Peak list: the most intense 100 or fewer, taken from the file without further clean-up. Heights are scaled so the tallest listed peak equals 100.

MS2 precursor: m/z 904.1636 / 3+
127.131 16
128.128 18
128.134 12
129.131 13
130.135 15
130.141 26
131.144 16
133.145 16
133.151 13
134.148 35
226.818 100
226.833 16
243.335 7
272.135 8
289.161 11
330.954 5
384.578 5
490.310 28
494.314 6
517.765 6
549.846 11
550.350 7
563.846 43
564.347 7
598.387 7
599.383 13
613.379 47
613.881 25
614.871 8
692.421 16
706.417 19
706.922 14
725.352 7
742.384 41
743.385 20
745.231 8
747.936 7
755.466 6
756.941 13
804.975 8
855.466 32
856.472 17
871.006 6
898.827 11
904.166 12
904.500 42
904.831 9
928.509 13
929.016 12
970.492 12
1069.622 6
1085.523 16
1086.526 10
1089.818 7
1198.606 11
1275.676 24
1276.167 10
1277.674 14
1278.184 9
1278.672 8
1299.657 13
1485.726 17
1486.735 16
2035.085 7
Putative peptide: [TMTpro]-K[TMTpro]NQFVWTIDDIPAGVENR [0.99]
Modified residues: a TMTpro tag on the N-terminus and a TMTpro tag on K1
Formula: C110[13C]14H194N28[15N]4O35
Theoretical neutral mass: 2709.4735 Da
Species: Bdellovibrio bacteriovorus
Observed mass: 2709.469 Da
Order not fixed by the main ion series: K1-Q3, P12-E16, N17-R18
Assignments:
reporter 127.131
reporter 128.128
reporter 128.134
reporter 129.131
reporter 130.135
reporter 130.141
reporter 131.144
reporter 133.145
reporter 133.151
reporter 134.148
y2-NH3 272.135
y2 289.161
b3++ 490.310
b4++ 563.846
b4++ isotope 564.347
b5++ 613.379
b5++ isotope 613.881
b6++ 706.417
b6++ isotope 706.922
y7-NH3 725.352
y7 742.384
y7 isotope 743.385
b7-H2O++ 747.936
b7++ 756.941
b8-NH3++ 804.975
y8 855.466
y8 isotope 856.472
b9++ 871.006
parent+++ 904.166
b10++ 928.509
b10++ isotope 929.016
y9 970.492
y10 1085.523
y10 isotope 1086.526
y11 1198.606
y12 1299.657
y13 1485.726
y13 isotope 1486.735

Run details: The sample was prepared from Bdellovibrio bacteriovorus HD100. Conditions of this sample: strain: HD100 and K-12 MG1655; material: cell pellet; genotype: wild type; medium: Ca/HEPES buffer. Proteolysis: trypsin. Mass spectrometer used: Orbitrap Fusion Lumos.